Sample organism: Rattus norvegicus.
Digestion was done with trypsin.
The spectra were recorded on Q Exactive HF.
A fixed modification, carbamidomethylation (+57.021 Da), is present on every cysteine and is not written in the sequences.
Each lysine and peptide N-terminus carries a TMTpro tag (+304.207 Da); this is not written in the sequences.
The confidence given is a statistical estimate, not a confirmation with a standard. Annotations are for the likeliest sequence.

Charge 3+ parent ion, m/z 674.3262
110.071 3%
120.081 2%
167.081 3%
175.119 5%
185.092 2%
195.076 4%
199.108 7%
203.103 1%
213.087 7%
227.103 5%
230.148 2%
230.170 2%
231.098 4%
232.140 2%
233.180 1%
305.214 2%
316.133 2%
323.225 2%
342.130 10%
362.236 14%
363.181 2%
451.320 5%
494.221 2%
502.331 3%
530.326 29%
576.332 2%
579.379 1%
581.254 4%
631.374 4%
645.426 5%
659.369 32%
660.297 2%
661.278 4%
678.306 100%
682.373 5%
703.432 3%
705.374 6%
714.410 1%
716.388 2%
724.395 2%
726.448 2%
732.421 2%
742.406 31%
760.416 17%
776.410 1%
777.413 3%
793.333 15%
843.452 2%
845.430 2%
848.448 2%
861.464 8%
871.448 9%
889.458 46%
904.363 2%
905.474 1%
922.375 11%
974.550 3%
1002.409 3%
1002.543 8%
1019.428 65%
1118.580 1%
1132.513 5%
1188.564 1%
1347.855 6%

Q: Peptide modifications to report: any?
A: No modifications to list.

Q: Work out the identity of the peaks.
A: 167.081 [int PS-H2O] | 175.119 [y1] | 185.092 [int PS] | 199.108 [int PE-CO] | 203.103 [int ET-CO] | 213.087 [int DP] | 227.103 [int PE] | 231.098 [int ET] | 232.140 [y2] | 305.214 [intact tag] | 316.133 [int PSM] | 342.130 [int PED] | 362.236 [b1] | 363.181 [y3] | 494.221 [y4] | 502.331 [a3] | 530.326 [b3] | 581.254 [y5] | 631.374 [a4] | 659.369 [b4] | 660.297 [y6-H2O] | 661.278 [y6-NH3] | 678.306 [y6] | 732.421 [a5] | 742.406 [b5-H2O] | 760.416 [b5] | 793.333 [y7] | 861.464 [a6] | 871.448 [b6-H2O] | 889.458 [b6] | 904.363 [y8-H2O] | 922.375 [y8] | 974.550 [a7] | 1002.409 [y9-NH3] | 1002.543 [b7] | 1019.428 [y9] | 1132.513 [y10]

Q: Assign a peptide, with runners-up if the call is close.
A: GPAETELPEDPSMMGR 0.99

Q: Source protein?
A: Potassium voltage-gated channel subfamily KQT member 2 (Kcnq2, O88943), residues 590 to 605; the same sequence is also encoded elsewhere (other genes: 1).

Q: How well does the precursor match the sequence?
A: Calc. m/z 674.3261, error +0.1 ppm.